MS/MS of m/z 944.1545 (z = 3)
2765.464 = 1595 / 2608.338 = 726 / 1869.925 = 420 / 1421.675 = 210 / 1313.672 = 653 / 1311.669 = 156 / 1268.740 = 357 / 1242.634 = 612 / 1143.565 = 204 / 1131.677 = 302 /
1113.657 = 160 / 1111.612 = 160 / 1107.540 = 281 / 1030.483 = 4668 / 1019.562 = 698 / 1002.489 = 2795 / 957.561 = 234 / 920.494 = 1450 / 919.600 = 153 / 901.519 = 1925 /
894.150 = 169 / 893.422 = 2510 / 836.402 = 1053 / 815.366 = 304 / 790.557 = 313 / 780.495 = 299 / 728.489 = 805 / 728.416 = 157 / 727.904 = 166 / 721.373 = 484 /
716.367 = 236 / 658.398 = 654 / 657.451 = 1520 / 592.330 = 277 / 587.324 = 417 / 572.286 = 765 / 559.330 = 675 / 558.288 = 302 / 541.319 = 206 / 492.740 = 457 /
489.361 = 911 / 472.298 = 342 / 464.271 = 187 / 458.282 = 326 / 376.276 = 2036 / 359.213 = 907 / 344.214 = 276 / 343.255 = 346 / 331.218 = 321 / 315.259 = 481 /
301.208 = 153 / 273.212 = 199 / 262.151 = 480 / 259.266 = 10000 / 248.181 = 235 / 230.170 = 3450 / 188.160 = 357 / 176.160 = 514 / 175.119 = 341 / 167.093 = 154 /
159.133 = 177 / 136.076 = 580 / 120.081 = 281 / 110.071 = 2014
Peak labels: b7 at 1030.483 | cleaved tag at 230.170 | a7 at 1002.489 | b6 at 893.422 | y1 at 376.276 | immonium H at 110.071 | y4 at 657.451 | b5 at 836.402 | y2 at 489.361 | y5 at 728.489 | b8²⁺ at 572.286 | b10 at 1313.672 | b9 at 1242.634 | immonium Y at 136.076 | b4 at 721.373 | b3 at 592.330 | y7 at 957.561 | b8 at 1143.565 | a1 at 273.212 | b2 at 464.271 | y9 at 1113.657 | b1 at 301.208
Best match: (tmt)-AYQEN(deam)GHIVAMTGDGVNDAPAIK(tmt)
Confidence in the match: near certain, 99%
Modified residues: a TMT 6/10/11-plex tag on the N-terminus, deamidation on N5 and a TMT 6/10/11-plex tag on K23
Molecular formula: C117[13C]8H198N30[15N]2O40S
Mass error: +1.5 ppm
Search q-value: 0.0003
Source protein: Calcium-transporting ATPase (yloB, O34431)
Protein's organism: Bacillus subtilis
Measured neutral mass: 2829.442 Da
Residues whose order the peaks leave open: M11-D14, G15-V16, N17-D18, P20-A21

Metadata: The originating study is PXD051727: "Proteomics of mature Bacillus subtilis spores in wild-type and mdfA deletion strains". The sample originates from Bacillus subtilis PY79. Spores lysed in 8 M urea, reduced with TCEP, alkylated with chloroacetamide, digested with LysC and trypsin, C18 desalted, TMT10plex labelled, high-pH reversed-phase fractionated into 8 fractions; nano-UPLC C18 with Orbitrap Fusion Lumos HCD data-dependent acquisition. The sample: strain: PY79; material: mature spores; extract: high pH reversed-phase peptide fraction; fraction: 2. For digestion, trypsin was used.